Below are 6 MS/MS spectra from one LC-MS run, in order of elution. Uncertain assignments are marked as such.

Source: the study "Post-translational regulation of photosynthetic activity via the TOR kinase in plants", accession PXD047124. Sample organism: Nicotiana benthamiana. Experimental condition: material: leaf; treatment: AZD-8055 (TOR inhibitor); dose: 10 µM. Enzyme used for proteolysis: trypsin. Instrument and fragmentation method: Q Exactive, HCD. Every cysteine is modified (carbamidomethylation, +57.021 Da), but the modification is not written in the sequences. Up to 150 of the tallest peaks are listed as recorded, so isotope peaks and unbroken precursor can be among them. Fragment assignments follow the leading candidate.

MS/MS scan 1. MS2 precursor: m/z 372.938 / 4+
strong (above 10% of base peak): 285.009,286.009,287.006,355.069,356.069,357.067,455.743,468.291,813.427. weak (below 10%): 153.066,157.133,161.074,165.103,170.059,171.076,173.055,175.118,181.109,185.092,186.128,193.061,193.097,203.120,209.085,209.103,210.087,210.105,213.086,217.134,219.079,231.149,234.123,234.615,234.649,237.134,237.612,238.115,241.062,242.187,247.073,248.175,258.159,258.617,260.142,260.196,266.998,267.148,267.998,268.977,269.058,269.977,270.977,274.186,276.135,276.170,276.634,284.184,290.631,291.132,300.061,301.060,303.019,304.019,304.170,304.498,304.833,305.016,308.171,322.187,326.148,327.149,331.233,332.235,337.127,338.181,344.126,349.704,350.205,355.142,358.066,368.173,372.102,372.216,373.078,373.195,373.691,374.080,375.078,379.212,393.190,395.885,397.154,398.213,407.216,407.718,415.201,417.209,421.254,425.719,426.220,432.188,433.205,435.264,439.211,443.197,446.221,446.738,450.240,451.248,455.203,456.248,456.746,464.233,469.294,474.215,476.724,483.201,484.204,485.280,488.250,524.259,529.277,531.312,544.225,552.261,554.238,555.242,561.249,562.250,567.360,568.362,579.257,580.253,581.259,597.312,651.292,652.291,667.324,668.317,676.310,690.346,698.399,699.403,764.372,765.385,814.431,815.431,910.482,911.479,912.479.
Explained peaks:
* 173.055 = b2
* 234.649 = y4++
* 242.187 = y2-H2O
* 260.196 = y2
* 284.184 = y5++
* 308.171 = VHA internal
* 322.187 = HAL internal
* 331.233 = y3
* 332.235 = y3 M+1
* 344.126 = PDM internal
* 349.704 = y6++
* 350.205 = y6++ M+1
* 368.173 = MVH internal
* 395.885 = y10+++
* 398.213 = y7-H2O++
* 407.216 = y7++
* 407.718 = y7++ M+1
* 421.254 = VHAL internal
* 432.188 = b4
* 439.211 = MVHA internal
* 443.197 = PDMV internal
* 446.738 = y8-H2O++
* 455.743 = y8++
* 456.248 = y8++ M+1
* 456.746 = y8++ M+2
* 464.233 = GMKF internal
* 468.291 = y4
* 469.294 = y4 M+1
* 483.201 = DMVH internal
* 484.204 = DMVH internal M+1
* 488.250 = KFPD internal
* 529.277 = y9++
* 561.249 = b5-H2O
* 562.250 = b5-H2O M+1
* 567.360 = y5
* 568.362 = y5 M+1
* 579.257 = b5
* 580.253 = PDMVH internal
* 581.259 = PDMVH internal M+1
* 651.292 = PDMVHA internal
* 652.291 = PDMVHA internal M+1
* 676.310 = b6
* 698.399 = y6
* 699.403 = y6 M+1
* 813.427 = y7
* 814.431 = y7 M+1
* 815.431 = y7 M+2
* 910.482 = y8
* 911.479 = y8 M+1
* 912.479 = y8 M+2
Proposed peptide: DGMKFPDMVHALK
ID confidence: secure, 99%

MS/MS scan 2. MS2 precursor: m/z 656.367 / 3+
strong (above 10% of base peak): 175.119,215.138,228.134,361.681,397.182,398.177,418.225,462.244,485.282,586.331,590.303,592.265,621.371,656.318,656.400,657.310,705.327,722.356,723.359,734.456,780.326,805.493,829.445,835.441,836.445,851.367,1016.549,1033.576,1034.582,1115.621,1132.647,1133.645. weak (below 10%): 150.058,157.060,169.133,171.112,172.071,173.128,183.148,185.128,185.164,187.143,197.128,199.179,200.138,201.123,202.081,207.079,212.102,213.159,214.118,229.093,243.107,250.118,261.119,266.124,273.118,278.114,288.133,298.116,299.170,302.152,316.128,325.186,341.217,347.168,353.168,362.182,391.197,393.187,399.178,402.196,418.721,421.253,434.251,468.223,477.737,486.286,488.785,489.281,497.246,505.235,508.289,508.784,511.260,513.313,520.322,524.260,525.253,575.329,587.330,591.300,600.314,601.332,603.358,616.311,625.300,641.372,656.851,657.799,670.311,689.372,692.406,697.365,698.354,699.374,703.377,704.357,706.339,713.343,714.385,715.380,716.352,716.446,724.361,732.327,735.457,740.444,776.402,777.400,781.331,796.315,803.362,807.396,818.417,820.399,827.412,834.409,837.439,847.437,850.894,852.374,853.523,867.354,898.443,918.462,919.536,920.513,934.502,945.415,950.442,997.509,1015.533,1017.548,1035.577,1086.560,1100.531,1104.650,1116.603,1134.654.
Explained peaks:
* 171.112 = LG internal
* 172.071 = NG internal
* 173.128 = VT-CO internal
* 185.128 = IA internal
* 185.164 = VL-CO internal
* 187.143 = TI-CO internal
* 197.128 = TI-H2O internal
* 199.179 = a2
* 200.138 = NI-CO internal
* 201.123 = VT internal
* 212.102 = PN internal
* 213.159 = VL internal
* 214.118 = GGV internal
* 215.138 = TI internal
* 228.134 = NI internal
* 229.093 = NGG internal
* 243.107 = y2-H2O
* 261.119 = y2
* 266.124 = HQ internal
* 299.170 = IAN internal
* 325.186 = LPN internal
* 353.168 = y6-NH3++
* 361.681 = y6++
* 362.182 = y6++ M+1
* 398.177 = y3
* 399.178 = y3 M+1
* 418.225 = y7++
* 421.253 = b4
* 462.244 = PNIH internal
* 488.785 = b10++
* 508.289 = b11-H2O++
* 508.784 = b11-NH3++
* 511.260 = y4
* 520.322 = b5
* 590.303 = PNIHQ internal
* 591.300 = PNIHQ internal M+1
* 603.358 = b6-H2O
* 621.371 = b6
* 625.300 = y5
* 705.327 = y6-NH3
* 715.380 = y14-H2O++
* 716.446 = b7-H2O
* 722.356 = y6
* 723.359 = y6 M+1
* 724.361 = y6 M+2
* 734.456 = b7
* 735.457 = b7 M+1
* 805.493 = b8
* 818.417 = y7-NH3
* 835.441 = y7
* 836.445 = y7 M+1
* 919.536 = b9
* 934.502 = y8
* 1016.549 = b11-NH3
* 1017.548 = b11-NH3 M+1
* 1033.576 = b11
* 1034.582 = b11 M+1
* 1035.577 = b11 M+2
* 1104.650 = a12
* 1115.621 = b12-NH3
* 1132.647 = b12
* 1133.645 = b12 M+1
* 1134.654 = b12 M+2
Proposed peptide: LLGHVTIANGGVLPNIHQN
ID confidence: secure, 99%

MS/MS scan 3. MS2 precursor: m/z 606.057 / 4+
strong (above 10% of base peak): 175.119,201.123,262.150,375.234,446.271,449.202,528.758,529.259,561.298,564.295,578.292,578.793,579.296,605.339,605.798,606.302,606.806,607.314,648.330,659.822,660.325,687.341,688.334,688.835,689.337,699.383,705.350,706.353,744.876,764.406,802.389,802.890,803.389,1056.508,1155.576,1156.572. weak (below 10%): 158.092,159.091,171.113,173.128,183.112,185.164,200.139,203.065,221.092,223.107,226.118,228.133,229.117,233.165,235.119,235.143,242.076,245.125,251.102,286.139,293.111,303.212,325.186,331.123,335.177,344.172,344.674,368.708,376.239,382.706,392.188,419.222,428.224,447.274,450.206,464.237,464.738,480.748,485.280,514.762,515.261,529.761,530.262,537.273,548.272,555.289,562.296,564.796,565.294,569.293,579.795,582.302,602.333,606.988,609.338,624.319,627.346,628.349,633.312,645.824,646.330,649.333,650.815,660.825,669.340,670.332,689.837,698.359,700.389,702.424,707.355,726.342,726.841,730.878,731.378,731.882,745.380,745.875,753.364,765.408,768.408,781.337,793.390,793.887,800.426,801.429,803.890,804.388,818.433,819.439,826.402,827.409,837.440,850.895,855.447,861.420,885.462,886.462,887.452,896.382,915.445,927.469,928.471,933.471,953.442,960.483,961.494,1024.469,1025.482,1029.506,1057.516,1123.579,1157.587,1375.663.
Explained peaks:
* 158.092 = y1-NH3
* 175.119 = y1
* 335.177 = b5++
* 392.188 = y3-NH3
* 419.222 = b7-H2O++
* 428.224 = b7++
* 537.273 = y4
* 569.293 = b10-NH3++
* 633.312 = y10++
* 669.340 = b5
* 698.359 = b12++
* 726.342 = y12++
* 726.841 = y12++ M+1
* 768.408 = b6
* 781.337 = y6
* 826.402 = y14++
* 837.440 = b7-H2O
* 855.447 = b7
* 896.382 = y7
* 933.471 = b16-NH3++
* 1024.469 = y8
Proposed peptide: HRVFEVSLADLQKDEDQSFR selected as M+2
ID confidence: probable, 90%

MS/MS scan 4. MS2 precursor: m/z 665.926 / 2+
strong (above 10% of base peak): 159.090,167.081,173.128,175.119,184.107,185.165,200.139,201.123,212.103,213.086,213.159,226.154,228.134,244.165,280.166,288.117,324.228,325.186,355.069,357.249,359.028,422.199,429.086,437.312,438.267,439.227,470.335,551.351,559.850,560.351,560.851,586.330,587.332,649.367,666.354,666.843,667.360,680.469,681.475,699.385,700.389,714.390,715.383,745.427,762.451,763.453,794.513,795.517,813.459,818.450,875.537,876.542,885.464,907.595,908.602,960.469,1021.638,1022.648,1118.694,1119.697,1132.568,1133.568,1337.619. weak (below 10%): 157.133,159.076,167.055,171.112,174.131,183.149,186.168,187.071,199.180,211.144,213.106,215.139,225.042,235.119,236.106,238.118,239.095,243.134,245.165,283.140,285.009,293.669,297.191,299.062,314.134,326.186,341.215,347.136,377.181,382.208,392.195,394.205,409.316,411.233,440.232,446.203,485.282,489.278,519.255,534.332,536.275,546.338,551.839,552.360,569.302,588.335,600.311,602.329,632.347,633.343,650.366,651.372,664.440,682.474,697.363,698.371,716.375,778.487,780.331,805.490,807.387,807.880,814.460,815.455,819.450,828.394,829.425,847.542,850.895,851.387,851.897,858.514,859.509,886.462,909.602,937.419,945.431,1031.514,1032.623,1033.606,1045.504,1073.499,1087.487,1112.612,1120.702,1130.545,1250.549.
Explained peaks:
* 185.165 = a2
* 186.168 = a2 M+1
* 213.159 = b2
* 226.154 = y2-H2O
* 244.165 = y2
* 324.228 = PIL internal
* 325.186 = LPN internal
* 326.186 = LPN internal M+1
* 357.249 = y3
* 437.312 = PILL internal
* 438.267 = LPNI internal
* 439.227 = PNIN internal
* 440.232 = PNIN internal M+1
* 470.335 = y4
* 559.850 = y10++
* 560.351 = y10++ M+1
* 560.851 = y10++ M+2
* 649.367 = PNINPI internal
* 650.366 = PNINPI internal M+1
* 680.469 = y6
* 681.475 = y6 M+1
* 682.474 = y6 M+2
* 794.513 = y7
* 795.517 = y7 M+1
* 907.595 = y8
* 908.602 = y8 M+1
* 909.602 = y8 M+2
* 1021.638 = y9
* 1022.648 = y9 M+1
* 1118.694 = y10
* 1119.697 = y10 M+1
* 1120.702 = y10 M+2
Proposed peptide: VLPNINPILLPK
ID confidence: secure, 99%

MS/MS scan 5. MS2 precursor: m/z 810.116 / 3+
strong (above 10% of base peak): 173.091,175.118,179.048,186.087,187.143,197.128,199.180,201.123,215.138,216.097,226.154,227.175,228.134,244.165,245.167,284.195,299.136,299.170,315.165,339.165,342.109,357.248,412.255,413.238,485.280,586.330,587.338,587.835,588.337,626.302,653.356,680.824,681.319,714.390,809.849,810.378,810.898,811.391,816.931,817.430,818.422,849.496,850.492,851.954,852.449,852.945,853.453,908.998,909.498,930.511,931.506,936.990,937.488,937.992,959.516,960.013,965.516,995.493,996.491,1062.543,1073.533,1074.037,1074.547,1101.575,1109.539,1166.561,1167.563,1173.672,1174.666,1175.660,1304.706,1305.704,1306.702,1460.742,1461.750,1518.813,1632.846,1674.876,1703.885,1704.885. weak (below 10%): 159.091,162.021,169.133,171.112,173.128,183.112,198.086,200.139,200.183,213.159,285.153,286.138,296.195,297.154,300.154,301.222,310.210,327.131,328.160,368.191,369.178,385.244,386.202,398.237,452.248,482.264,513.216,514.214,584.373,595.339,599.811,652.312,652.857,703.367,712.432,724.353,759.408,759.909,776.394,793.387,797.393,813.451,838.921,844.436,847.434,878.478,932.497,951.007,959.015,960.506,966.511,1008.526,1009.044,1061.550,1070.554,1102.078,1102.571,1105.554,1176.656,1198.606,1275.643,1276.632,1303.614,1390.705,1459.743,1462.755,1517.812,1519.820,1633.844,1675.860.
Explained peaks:
* 199.180 = a2
* 200.183 = a2 M+1
* 226.154 = y2-H2O
* 227.175 = b2
* 244.165 = y2
* 245.167 = y2 M+1
* 284.195 = b3
* 285.153 = GQV internal
* 299.170 = LGQ internal
* 328.160 = NGGV internal
* 357.248 = y3
* 385.244 = VTIA internal
* 386.202 = GQVT internal
* 398.237 = LGQV internal
* 412.255 = b4
* 584.373 = y5
* 595.339 = b6-NH3
* 653.356 = y11++
* 759.909 = y14++
* 816.931 = y15++
* 817.430 = y15++ M+1
* 850.492 = y7
* 852.449 = y16++
* 852.945 = y16++ M+1
* 853.453 = y16++ M+2
* 908.998 = y17++
* 909.498 = y17++ M+1
* 951.007 = y18-NH3++
* 959.516 = y18++
* 960.013 = y18++ M+1
* 1009.044 = y19++
* 1101.575 = y21++
* 1102.078 = y21++ M+1
* 1102.571 = y21++ M+2
* 1174.666 = y10
* 1175.660 = y10 M+1
* 1176.656 = y10 M+2
* 1305.704 = y11
* 1306.702 = y11 M+1
* 1518.813 = y14
* 1519.820 = y14 M+1
* 1632.846 = y15
* 1633.844 = y15 M+1
* 1703.885 = y16
* 1704.885 = y16 M+1
Proposed peptide: LLGQVTIANGGVMPNIHQ(+0.98)NLLPK
ID confidence: outside chance, 25%
Competing matches: LLGQVTIANGGVMPN(+0.98)IHQNLLPK - outside chance, 25%; ILGQVTIANGGVMPN(+0.98)IHQNLLPK - outside chance, 25%; LLGQVTIAN(+0.98)GGVMPNIHQNLLPK - outside chance, 10%

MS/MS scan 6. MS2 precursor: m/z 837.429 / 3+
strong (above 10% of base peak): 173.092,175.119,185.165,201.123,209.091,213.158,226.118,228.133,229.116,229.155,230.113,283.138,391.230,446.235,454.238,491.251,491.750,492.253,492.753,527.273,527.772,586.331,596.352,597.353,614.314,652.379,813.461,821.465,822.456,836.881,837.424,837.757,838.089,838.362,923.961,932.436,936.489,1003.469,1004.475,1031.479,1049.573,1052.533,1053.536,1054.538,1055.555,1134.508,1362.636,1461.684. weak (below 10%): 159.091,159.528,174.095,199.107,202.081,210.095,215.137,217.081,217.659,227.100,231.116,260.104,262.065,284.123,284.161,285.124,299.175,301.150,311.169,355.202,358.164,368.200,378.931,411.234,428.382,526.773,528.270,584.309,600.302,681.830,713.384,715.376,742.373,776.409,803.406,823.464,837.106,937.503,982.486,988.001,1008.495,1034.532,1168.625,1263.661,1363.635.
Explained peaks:
* 199.107 = b2-NH3
* 229.155 = y2
* 283.138 = QPG internal
* 411.234 = y8++
* 446.235 = b4
* 596.352 = y6
* 597.353 = y6 M+1
* 681.830 = b12++
* 803.406 = b7
* 821.465 = y8
* 837.424 = precursor+++
* 837.757 = precursor+++ M+1
* 838.089 = precursor+++ M+2
* 932.436 = b8
* 936.489 = y9
* 1003.469 = b9
* 1004.475 = b9 M+1
* 1049.573 = y10
* 1134.508 = b10
* 1263.661 = y12
* 1362.636 = b12
* 1363.635 = b12 M+1
* 1461.684 = b13
Proposed peptide: KSMVDELEAMLDVIDPQPGGRPI
ID confidence: secure, 99%